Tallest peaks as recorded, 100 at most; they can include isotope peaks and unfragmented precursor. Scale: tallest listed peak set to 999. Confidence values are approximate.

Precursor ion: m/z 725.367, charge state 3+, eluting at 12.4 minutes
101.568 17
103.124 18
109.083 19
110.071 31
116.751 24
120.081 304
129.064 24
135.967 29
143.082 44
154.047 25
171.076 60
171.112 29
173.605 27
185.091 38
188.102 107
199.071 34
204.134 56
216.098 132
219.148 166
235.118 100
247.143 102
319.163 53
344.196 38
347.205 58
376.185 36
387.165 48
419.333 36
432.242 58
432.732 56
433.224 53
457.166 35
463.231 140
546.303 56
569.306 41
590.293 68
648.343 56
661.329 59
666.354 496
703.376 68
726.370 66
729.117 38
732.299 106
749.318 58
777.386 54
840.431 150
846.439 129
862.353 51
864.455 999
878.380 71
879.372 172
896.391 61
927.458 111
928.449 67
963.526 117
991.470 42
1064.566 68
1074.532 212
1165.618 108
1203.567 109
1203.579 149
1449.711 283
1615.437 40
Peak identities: 110.071: immonium H, 120.081: immonium F, 188.102: a2, 199.071: b2-17, 204.134: y2, 216.098: b2, 235.118: PH internal, 319.163: y3, 387.165: b4, 432.242: y4, 432.732: y8^2, 457.166: b5-17, 463.231: PHLD internal, 546.303: PTPHL internal, 569.306: y5, 648.343: y6-18, 661.329: PTPHLD internal, 666.354: y6, 732.299: b7-17, 749.318: b7, 846.439: y8-18, 864.455: y8, 878.380: b8-18, 879.372: b8-17, 896.391: b8, 963.526: y9, 991.470: b9-18, 1064.566: y10, 1165.618: y11
Ranking:
1. NTNGSQFFITTVPTPHLDGK 99%
Calculated monoisotopic mass: 2173.0804 Da; Precursor neutral mass: 2173.079 Da

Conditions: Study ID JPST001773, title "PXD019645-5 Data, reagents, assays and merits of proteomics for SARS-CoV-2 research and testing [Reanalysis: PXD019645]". Digestion was done with trypsin. The instrument in this experiment was Orbitrap Fusion Lumos.